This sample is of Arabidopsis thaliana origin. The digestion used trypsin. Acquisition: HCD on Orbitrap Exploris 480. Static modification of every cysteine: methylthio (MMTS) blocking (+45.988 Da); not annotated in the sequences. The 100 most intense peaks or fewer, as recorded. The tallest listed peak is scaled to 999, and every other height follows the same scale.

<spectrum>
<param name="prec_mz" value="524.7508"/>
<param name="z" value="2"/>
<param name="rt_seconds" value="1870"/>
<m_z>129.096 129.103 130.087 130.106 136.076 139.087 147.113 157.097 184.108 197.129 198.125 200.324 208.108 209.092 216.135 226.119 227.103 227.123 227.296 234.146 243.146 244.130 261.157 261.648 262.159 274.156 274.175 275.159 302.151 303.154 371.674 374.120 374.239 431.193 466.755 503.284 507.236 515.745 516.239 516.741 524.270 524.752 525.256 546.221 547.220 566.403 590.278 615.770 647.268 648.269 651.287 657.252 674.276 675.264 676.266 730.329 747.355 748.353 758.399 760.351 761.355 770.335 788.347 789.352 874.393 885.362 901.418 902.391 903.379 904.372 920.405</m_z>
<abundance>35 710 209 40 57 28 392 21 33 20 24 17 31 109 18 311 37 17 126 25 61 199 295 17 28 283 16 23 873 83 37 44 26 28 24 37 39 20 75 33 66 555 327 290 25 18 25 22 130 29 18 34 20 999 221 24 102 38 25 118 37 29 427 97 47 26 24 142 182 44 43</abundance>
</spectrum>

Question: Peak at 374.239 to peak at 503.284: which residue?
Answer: The residue matching the gap of 129.045 is glutamate (E), residue mass 129.043.

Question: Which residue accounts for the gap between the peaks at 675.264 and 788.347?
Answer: Gap of 113.083 observed, consistent with residue mass 113.084 for leucine or isoleucine (L/I).

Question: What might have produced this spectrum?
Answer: [+42.0106]-MEKDELNK
ID confidence: 90%
Could also be: -

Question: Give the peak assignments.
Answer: y1-H2O = 129.103 | y1-NH3 = 130.087 | y1-H2O isotope = 130.106 | y1 = 147.113 | y2-H2O = 243.146 | y2-NH3 = 244.130 | y2 = 261.157 | y2 isotope = 262.159 | y3 = 374.239 | b3 = 431.193 | y4 = 503.284 | prec-H2O²⁺ = 515.745 | prec-NH3²⁺ = 516.239 | prec-NH3²⁺ isotope = 516.741 | prec²⁺ = 524.752 | prec²⁺ isotope = 525.256 | b4 = 546.221 | b4 isotope = 547.220 | a5 = 647.268 | a5 isotope = 648.269 | b5-H2O = 657.252 | b5 = 675.264 | b5 isotope = 676.266 | a6 = 760.351 | a6 isotope = 761.355 | b6-H2O = 770.335 | b6 = 788.347 | b6 isotope = 789.352 | a7 = 874.393 | b7-NH3 = 885.362 | b7 = 902.391

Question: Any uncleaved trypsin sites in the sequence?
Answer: The chain stayed uncut after K3, which makes 1.

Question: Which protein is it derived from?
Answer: RNA helicase (AN1_LOCUS14141, A0A654FAW1), residues 1 to 8.

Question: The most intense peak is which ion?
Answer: The peak at m/z 675.264 is b5: the first 5 residues (MEKDE), charge 1+.